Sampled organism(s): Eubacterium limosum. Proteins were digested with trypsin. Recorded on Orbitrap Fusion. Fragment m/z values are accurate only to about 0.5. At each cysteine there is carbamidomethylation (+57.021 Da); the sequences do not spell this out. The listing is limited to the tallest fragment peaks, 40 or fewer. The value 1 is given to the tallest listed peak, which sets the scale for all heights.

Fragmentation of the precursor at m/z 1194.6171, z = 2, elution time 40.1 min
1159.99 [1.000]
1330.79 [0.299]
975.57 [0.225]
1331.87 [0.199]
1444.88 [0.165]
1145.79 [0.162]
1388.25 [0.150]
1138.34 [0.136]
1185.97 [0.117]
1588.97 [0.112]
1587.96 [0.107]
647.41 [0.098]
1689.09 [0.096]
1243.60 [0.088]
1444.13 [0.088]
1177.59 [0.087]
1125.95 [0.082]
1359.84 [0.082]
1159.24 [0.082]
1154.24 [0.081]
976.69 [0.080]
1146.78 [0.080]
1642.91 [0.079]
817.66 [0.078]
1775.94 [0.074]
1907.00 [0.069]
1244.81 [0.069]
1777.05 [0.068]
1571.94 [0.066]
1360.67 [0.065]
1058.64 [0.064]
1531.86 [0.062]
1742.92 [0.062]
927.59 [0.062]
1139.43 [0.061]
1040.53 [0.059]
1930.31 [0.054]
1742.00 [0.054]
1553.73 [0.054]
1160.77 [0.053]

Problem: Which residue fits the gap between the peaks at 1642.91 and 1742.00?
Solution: Measured gap 99.09 versus residue mass 99.07: a match to valine (V).

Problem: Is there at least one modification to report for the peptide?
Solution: No reportable modification.

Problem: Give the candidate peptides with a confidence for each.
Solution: IPGVDMSTGSLGQGISAAVGMALGAK
Est. probability: 99%

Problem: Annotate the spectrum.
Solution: 647.41 = y7 | 817.66 = y9 | 975.57 = y11 | 1145.79 = y13 | 1330.79 = y15 | 1444.13 = y16 | 1587.96 = y18 | 1689.09 = y19 | 1775.94 = y20 | 1907.00 = y21 | 1138.34 = y25^2 | 1058.64 = b11 | 1243.60 = b13 | 1571.94 = b17 | 1642.91 = b18 | 1742.00 = b19 | 927.59 = b10-H2O | 1040.53 = b11-H2O | 1553.73 = b17-H2O | 1185.97 = precursor-H2O^2 | 976.69 = y11 isotope | 1146.78 = y13 isotope | 1331.87 = y15 isotope | 1588.97 = y18 isotope | 1742.92 = b19 isotope | 1777.05 = y20 isotope

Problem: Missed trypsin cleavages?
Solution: None.